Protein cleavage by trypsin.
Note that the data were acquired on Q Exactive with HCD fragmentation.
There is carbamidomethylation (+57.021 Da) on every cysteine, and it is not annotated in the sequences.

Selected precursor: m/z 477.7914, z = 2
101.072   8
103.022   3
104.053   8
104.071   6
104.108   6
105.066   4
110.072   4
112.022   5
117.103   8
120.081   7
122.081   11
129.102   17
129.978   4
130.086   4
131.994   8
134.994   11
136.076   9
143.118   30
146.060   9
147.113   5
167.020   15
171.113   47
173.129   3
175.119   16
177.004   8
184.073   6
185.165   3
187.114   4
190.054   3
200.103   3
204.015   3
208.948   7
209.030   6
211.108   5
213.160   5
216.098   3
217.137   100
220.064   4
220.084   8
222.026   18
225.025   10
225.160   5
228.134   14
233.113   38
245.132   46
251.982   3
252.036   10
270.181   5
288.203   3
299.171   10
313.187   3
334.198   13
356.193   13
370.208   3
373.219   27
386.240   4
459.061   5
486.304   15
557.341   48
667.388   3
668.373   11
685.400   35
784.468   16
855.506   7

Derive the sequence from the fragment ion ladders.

The 2+ precursor at m/z 477.7914 corresponds to a neutral mass of 953.568 Da.

y ions read from the C-terminal end; the starting point is water plus a proton (19.018):
y1 175.119: +156.101 = R
y3 373.219: +198.100 = a gap that may be P + T (this step gives no order)
y4 486.304: +113.085 = L/I
y5 557.341: +71.037 = A
y6 685.400: +128.059 = Q
y7 784.468: +99.068 = V
y8 855.506: +71.038 = A
From the final y ion to the whole peptide (MH+): 99.07 = V

The b series goes from the N-terminus, and its starting value is a proton (1.007):
b2 171.113: +170.106 = a gap that may be A + V, or G + L/I (this step gives no order)
b3 270.181: +99.068 = V

Putting the steps together: VAVQAL[gap 198.100]R. This is not a full sequence. L is written for L/I.

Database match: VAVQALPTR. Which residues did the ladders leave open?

198.100: PT, 198.100 by calculation
Its calculated mass is 953.566 Da, and the precursor gives 953.568.

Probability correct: 99%
Assignments:
175.119: y1
373.219: y3
486.304: y4
557.341: y5
685.400: y6
784.468: y7
855.506: y8
171.113: b2
270.181: b3
356.193: y3-NH3
667.388: y6-H2O
668.373: y6-NH3
334.198: y6-H2O++
143.118: a2
299.171: internal AVQ
313.187: internal QAL
370.208: internal AVQA
101.072: imm Q